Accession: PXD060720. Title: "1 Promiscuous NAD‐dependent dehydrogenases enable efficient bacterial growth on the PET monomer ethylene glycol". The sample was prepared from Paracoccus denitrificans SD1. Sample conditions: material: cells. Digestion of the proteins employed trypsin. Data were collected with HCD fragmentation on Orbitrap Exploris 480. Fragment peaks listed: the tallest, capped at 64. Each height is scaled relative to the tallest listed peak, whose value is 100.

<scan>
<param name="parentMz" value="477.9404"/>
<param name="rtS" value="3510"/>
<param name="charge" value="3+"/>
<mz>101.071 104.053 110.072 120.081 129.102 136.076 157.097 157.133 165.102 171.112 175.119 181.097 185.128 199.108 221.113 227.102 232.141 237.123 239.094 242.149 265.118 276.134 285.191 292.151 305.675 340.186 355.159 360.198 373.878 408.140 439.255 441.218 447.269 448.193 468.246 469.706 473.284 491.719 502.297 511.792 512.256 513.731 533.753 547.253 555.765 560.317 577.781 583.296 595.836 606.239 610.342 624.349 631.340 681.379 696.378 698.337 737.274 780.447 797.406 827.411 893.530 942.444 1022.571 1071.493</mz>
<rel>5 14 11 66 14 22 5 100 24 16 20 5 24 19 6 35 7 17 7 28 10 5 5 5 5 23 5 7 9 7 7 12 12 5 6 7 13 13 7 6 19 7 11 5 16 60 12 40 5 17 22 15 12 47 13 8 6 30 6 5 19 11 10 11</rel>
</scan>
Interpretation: AIGAPELVAHLQGR [near certain]
Mods: none
Formula: C63H106N20O18
Precursor error: -0.0 ppm
Matched intensity: 54%
Source protein: tRNA dimethylallyltransferase (miaA, A1B964)
Observed mass: 1430.799 Da
Residues the ladder does not order: A1-I2
Assigned peaks: immonium Q (101.07) | immonium H (110.07) | a2 (157.13) | int IG (171.11) | y1 (175.12) | b2 (185.13) | int PE-CO (199.11) | int PE (227.10) | y2 (232.14) | b3 (242.15) | y5(2+) (305.68) | int PEL (340.19) | int GAPE (355.16) | y3 (360.20) | int PELV (439.26) | y8(2+) (447.27) | y4 (473.28) | y9(2+) (511.79) | y10(2+) (560.32) | y11(2+) (595.84) | y5 (610.34) | y12(2+) (624.35) | y6 (681.38) | y7 (780.45) | y8 (893.53) | y9 (1022.57)